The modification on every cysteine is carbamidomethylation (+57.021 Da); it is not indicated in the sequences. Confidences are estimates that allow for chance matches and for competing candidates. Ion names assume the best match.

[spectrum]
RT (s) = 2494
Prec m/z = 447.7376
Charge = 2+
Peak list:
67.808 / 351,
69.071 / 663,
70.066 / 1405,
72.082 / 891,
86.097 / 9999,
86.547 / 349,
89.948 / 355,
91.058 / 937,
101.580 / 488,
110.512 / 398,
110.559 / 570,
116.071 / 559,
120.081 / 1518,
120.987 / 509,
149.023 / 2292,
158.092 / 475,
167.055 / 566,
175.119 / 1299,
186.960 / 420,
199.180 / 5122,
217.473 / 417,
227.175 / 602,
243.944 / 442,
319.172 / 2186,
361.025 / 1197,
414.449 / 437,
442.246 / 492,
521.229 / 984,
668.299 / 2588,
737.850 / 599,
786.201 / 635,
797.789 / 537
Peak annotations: {"Imm-L/I": 86.10, "a(2)+": 199.18, "y(6)+": 668.30, "y(3)+": 319.17, "Imm-F": 120.08, "y(1)+": 175.12, "y(5)+": 521.23, "b(2)+": 227.18, "y(1)-NH3+": 158.09}
Peptide: IIFSDGSR (0.98)
PTMs: none
Theoretical neutral mass: 893.4607 Da
Intensity explained: 61%
Backbone bonds with an ion: 4 of 7
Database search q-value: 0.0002
Observed mass: 893.461 Da
Order not fixed by the main ion series: S4-D5, G6-S7

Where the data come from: Species: Sparus aurata. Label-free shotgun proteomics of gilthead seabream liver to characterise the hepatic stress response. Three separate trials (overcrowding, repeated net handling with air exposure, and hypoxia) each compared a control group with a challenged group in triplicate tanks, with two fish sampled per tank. Sample details: material: liver; trial: net handling; time: 45 days. The enzyme used for digestion was trypsin. The instrument used was Q Exactive.